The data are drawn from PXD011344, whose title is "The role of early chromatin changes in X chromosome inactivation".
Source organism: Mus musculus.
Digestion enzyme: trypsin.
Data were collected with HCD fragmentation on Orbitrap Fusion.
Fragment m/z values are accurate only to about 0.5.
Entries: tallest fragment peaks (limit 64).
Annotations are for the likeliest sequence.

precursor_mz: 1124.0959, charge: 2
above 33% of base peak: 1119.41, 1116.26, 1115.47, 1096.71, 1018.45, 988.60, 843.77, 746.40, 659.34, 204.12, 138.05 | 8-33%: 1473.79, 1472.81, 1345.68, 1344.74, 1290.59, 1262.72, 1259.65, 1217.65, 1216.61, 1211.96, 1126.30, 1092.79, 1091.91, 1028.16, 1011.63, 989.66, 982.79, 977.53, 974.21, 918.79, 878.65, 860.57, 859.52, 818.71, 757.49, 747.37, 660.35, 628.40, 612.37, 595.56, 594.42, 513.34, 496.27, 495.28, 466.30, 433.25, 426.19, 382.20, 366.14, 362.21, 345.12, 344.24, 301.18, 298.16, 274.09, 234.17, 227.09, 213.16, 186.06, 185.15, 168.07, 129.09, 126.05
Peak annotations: y2 = 234.17, y3 = 362.21, y4 = 433.25, y6 = 659.34, y7 = 746.40, y8 = 859.52, y9 = 988.60, y11 = 1216.61, y12 = 1344.74, y14 = 1472.81, y15(2+) = 818.71, y18(2+) = 982.79, y19(2+) = 1018.45, b2 = 213.16, b5 = 513.34, b6 = 612.37, b12 = 1259.65, b16(2+) = 843.77, y1-H2O = 129.09, y3-H2O = 344.24, b5-H2O = 495.28, b6-H2O = 594.42, b7-H2O = 757.49, a2 = 185.15, p-H2O(2+) = 1115.47, b6-H2O 13C = 595.56, y6 13C = 660.35, y7 13C = 747.37, y8 13C = 860.57, y9 13C = 989.66, y11 13C = 1217.65, y12 13C = 1345.68, y14 13C = 1473.79
Top hit: VIAQTVYGAKDIELSPEAQSK - 99%
PTMs: none
Precursor mass error: -1.0 ppm
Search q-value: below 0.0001
Stretches of unproven order: V1-I2, Q4-T5, G8-A9, D11-I12, S20-K21